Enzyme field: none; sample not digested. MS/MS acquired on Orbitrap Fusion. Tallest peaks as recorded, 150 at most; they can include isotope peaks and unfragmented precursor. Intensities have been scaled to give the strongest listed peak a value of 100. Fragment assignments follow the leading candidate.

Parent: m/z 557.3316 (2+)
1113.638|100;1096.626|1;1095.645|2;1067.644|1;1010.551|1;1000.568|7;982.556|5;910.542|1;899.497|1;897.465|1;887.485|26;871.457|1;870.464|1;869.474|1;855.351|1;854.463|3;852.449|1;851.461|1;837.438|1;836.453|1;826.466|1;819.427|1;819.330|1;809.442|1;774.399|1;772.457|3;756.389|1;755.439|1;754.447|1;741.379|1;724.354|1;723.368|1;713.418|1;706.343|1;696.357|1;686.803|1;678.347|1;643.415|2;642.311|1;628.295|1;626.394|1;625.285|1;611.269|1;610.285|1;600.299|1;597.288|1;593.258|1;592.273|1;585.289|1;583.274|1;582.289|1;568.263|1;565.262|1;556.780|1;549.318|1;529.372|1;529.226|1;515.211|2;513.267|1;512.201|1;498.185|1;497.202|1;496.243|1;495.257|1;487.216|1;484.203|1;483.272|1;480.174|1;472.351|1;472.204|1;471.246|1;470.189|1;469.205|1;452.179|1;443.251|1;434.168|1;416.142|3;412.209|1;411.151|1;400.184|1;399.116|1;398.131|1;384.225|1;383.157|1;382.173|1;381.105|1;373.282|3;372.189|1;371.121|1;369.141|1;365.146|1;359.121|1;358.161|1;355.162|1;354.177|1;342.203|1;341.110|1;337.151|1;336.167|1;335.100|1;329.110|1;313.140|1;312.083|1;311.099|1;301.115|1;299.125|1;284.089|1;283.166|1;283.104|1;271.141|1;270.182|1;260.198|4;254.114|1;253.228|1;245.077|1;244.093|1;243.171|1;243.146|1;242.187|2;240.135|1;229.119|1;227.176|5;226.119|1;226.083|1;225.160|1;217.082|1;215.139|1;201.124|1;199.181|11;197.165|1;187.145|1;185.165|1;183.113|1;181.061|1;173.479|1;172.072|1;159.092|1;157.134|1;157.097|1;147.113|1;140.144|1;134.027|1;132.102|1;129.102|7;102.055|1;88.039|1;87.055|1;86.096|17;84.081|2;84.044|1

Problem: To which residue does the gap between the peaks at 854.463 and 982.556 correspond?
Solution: Spacing 128.093 -> lysine (K), residue mass 128.095.

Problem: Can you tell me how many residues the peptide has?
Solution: Its length is 10 residues.

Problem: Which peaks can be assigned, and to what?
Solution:
  887.485 y8
  86.096 immonium L/I
  199.181 a2
  1000.568 y9
  129.102 int. GV-CO
  982.556 b9
  227.176 b2
  260.198 y2
  854.463 b8
  416.142 int. DENG
  772.457 y7
  373.282 y3
  242.187 y2-H2O
  643.415 y6
  84.081 immonium K-NH3
  741.379 b7
  342.203 b3
  271.141 int. NGV
  245.077 int. DE
  529.372 y5
  724.354 b7-NH3
  869.474 y8-H2O
  837.438 b8-NH3
  870.464 y8-NH3
  132.102 y1
  359.121 int. DEN
  172.072 int. NG
  243.171 y2-NH3
  229.119 int. LD
  754.447 y7-H2O
  217.082 int. DE-CO
  301.115 int. ENG
  625.285 b6-NH3
  283.104 int. ENG-H2O
  471.246 b4
  836.453 b8-H2O
  226.083 int. EN-H2O
  400.184 int. ENGV
  384.225 int. NGVL
  244.093 int. EN
  358.161 int. LDE
  472.351 y4
  642.311 b6
  723.368 b7-H2O
  201.124 int. LD-CO
  270.182 int. GVL
  483.272 b9-NH3++
  585.289 b5
  102.055 immonium E
  341.110 int. DEN-H2O
  87.055 immonium N
  443.251 a4
  826.466 a8
  472.204 int. LDEN
  157.097 int. GV
  88.039 immonium D
  84.044 immonium E-H2O
  626.394 y6-NH3
  568.263 b5-NH3

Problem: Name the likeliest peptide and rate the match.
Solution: LLDENGVLKL, 99%

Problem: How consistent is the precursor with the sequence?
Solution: Taking 557.3293 as the calculated m/z, the error equals +4.1 ppm.

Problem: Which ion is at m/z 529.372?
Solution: Assignment for m/z 529.372: y5, i.e. the last 5 residues (GVLKL), charge 1+.

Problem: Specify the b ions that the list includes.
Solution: b2, b3, b4, b5, b6, b7, b8 and b9.

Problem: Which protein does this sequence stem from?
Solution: Cyclin-dependent kinase 7 (CDK7, P50613), residues 144 to 153.